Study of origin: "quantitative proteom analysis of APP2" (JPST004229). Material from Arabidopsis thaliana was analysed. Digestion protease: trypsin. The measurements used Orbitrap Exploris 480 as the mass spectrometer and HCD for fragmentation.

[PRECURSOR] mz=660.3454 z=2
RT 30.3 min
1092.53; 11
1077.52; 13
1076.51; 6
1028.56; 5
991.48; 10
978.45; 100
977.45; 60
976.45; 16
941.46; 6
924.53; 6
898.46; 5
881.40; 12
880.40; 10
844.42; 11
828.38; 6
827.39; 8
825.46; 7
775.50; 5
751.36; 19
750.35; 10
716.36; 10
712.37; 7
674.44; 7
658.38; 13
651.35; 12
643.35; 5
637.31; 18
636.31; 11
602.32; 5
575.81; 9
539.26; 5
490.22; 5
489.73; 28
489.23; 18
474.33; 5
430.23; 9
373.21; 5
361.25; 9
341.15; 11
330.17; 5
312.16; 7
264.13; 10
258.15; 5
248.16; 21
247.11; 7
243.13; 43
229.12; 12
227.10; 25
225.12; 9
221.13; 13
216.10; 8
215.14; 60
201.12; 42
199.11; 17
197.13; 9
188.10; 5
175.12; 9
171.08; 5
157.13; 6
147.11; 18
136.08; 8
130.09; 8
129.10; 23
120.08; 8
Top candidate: QYIQEPATIEK, probability 0.90
Elemental formula: C59H94N14O20; Precursor error: -0.5 ppm; Cleavages seen: 3 of 10; Order taken from the database: Q1-Y2, I3-E5, P6-E10
Ion assignments:
129.10,y1-H2O
130.09,y1-NH3
136.08,immonium Y
147.11,y1
258.15,y2-H2O
264.13,a2
651.35,precursor-H2O²⁺
658.38,y6
898.46,y8-NH3
1028.56,y9